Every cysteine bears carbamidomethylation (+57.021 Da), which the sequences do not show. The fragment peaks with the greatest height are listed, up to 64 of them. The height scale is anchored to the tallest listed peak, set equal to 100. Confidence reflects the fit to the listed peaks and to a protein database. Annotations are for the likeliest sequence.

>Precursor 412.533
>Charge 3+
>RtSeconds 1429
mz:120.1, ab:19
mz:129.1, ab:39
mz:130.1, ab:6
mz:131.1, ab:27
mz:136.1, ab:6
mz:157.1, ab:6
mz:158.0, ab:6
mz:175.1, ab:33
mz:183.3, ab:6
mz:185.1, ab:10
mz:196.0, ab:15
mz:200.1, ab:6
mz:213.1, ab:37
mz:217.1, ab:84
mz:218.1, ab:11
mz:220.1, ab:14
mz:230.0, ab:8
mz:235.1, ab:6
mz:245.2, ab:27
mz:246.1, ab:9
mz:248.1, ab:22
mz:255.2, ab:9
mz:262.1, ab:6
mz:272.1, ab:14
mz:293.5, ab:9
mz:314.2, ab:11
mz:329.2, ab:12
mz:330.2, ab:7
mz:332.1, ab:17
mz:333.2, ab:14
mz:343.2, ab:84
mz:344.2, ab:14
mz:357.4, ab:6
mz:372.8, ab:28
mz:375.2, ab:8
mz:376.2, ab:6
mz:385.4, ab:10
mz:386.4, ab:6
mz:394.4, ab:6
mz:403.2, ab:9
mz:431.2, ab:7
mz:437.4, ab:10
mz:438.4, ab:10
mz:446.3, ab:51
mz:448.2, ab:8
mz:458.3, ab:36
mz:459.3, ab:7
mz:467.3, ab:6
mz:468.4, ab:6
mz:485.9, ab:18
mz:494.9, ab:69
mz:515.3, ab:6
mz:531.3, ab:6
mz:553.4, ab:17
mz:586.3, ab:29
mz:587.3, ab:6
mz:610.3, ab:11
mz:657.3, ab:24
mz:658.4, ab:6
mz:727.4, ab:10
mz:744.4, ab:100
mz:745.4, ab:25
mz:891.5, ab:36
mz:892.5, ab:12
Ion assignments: y7 (744.4), y3 (343.2), y9^2 (494.9), y8^2 (446.3), y8 (891.5), y4 (458.3), y1 (175.1), y5 (586.3), y7^2 (372.8), y7 13C (745.4), y6 (657.3), b2 (248.1), imm. F (120.1), y9-H2O^2 (485.9), y2 (272.1), a2 or y6^3 (220.1), y8 13C (892.5), y6^2 (329.2), y8-H2O^2 (437.4), y7-NH3 (727.4), y2-NH3 (255.2), b2-H2O (230.0), y4 13C (459.3), y5 13C (587.3), y1-H2O (157.1), b10^2 (531.3), y6 13C (658.4)
Leading candidate: SCPFSAKDAPR (confidence 99%)
Molecular formula: C52H82N16O17S | Bonds covered: 9 of 10 | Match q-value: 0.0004 | Neutral mass: 1234.577 Da | Order not shown by the fragments: S1-C2

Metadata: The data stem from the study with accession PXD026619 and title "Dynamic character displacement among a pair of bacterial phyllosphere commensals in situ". Organisms in this study: Rhizobium sp. Leaf68 and Sphingomonas sp. Leaf257. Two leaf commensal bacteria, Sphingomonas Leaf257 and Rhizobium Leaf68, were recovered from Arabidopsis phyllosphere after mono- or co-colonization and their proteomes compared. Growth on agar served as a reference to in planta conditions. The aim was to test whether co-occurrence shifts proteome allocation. Cell pellets lysed in urea with sonication, reduced, alkylated, trypsin digested, C18 desalted; analysed by nanoUPLC on Orbitrap Fusion Tribrid, 3% ACN/0.1% FA resolubilization. Proteolytic enzyme: trypsin. Acquisition details: instrument Orbitrap Fusion, fragmentation HCD. MS2 resolution: low (0.5 m/z tolerance).